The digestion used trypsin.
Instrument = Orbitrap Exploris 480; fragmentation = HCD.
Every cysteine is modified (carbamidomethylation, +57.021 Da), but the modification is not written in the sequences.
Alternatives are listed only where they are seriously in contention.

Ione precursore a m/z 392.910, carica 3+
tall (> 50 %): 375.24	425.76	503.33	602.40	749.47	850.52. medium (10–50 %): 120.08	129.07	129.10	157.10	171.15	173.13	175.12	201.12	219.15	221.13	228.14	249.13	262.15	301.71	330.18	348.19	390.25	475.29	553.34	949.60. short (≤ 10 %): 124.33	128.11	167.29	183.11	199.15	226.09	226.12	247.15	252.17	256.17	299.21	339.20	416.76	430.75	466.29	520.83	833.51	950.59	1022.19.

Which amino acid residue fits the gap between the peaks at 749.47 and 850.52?
Peak-to-peak difference 101.05; matches threonine (T), residue mass 101.05.

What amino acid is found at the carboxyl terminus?
Arginine, i.e. R.

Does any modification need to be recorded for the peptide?
No modifications to list.

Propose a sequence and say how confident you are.
AGVVTFVIKSR
Confidence: 99%
Other contenders: n/a

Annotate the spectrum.
175.12 -> y1, 262.15 -> y2, 390.25 -> y3, 503.33 -> y4, 252.17 -> y4 2+, 602.40 -> y5, 301.71 -> y5 2+, 749.47 -> y6, 375.24 -> y6 2+, 850.52 -> y7, 425.76 -> y7 2+, 475.29 -> y8 2+, 553.34 -> y10 2+, 129.07 -> b2, 228.14 -> b3, 416.76 -> y7-H2O 2+, 466.29 -> y8-H2O 2+, 129.10 -> int(GV-CO), 157.10 -> int(GV), 171.15 -> int(VV-CO), 173.13 -> int(VT-CO), 183.11 -> int(VT-H2O), 199.15 -> int(VV), 201.12 -> int(VT), 219.15 -> int(FV-CO), 221.13 -> int(TF-CO), 247.15 -> int(FV), 249.13 -> int(TF), 256.17 -> int(GVV), 330.18 -> int(VTF-H2O), 348.19 -> int(VTF), 120.08 -> immonium F

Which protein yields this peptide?
Collagen alpha-3(VI) chain isoform X2 (COL6A3, A0A6J0UD58, Pogona vitticeps), residues 971 to 981.

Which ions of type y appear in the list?
y1, y2, y3, y4, y5, y6, y7, y8 and y10.